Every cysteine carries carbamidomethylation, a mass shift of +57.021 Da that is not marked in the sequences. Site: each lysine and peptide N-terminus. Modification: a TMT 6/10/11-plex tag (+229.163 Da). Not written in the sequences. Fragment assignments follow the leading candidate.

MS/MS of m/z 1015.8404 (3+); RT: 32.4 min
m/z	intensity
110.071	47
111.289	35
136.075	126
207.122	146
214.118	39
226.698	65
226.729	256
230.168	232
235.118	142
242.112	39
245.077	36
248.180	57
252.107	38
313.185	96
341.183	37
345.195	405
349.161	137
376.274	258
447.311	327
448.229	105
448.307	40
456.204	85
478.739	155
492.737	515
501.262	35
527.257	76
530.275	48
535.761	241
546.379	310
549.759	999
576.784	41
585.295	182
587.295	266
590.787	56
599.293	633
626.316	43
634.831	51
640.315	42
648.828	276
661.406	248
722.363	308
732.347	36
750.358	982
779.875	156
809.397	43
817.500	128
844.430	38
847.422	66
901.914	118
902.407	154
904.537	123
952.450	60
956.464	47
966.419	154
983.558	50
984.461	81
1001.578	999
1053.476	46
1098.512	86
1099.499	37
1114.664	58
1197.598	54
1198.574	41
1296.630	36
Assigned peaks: 549.76 (b8^2+) | 1001.58 (y8) | 750.36 (b5) | 599.29 (b9^2+) | 492.74 (b7^2+) | 345.20 (b1) | 447.31 (y2) | 546.38 (y3) | 722.36 (b11^2+) | 648.83 (b10^2+) | 587.30 (b4) | 376.27 (y1) | 661.41 (y4) | 230.17 (tag ion) | 779.88 (b12^2+) | 966.42 (b15^2+) | 902.41 (b14^2+ M+1) | 207.12 (internal-PH-28) | 235.12 (internal-PH) | 349.16 (internal-PHN) | 817.50 (y6) | 136.08 (immonium Y) | 901.91 (b14^2+) | 448.23 (internal-PHNV) | 313.19 (internal-NVV) | 1098.51 (b8) | 456.20 (internal-PSGVD) | 984.46 (b7) | 1114.66 (y9) | 590.79 (b9-17^2+) | 983.56 (y8-18) | 530.28 (b3) | 956.46 (a7) | 110.07 (immonium H) | 640.32 (b10-17^2+) | 448.31 (y2 M+1) | 214.12 (internal-NV) | 242.11 (internal-PSG) | 252.11 (internal-HN) | 341.18 (internal-PSGV) | 1099.50 (b8 M+1) | 245.08 (internal-DE) | 732.35 (b5-18)
Interpretation: N[Deamidated]NAGYPHNVVFDEDEIPSGVDVAK (confidence 95%)
Calculated mass: 3044.5133 Da
Error: -4.6 ppm
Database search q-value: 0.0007
Protein: Plastocyanin major isoform, chloroplastic (DRT112, P42699)
Protein positions: 99-122
Species: Arabidopsis thaliana
Precursor neutral mass: 3044.499 Da
Order not fixed by the main ion series: N2-A3, P6-H7, E13-D14, P17-S18, G19-V20

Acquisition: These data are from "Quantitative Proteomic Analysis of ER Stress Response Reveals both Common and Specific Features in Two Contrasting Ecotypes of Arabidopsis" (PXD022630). The specimen is from Arabidopsis thaliana. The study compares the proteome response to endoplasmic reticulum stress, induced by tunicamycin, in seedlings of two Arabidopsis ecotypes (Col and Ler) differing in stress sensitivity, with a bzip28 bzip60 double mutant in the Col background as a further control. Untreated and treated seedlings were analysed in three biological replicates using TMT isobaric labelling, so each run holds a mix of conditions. Conditions of this sample: material: whole seedlings. The proteins had been digested by trypsin. Instrument used: Q Exactive. Fragmentation used: HCD.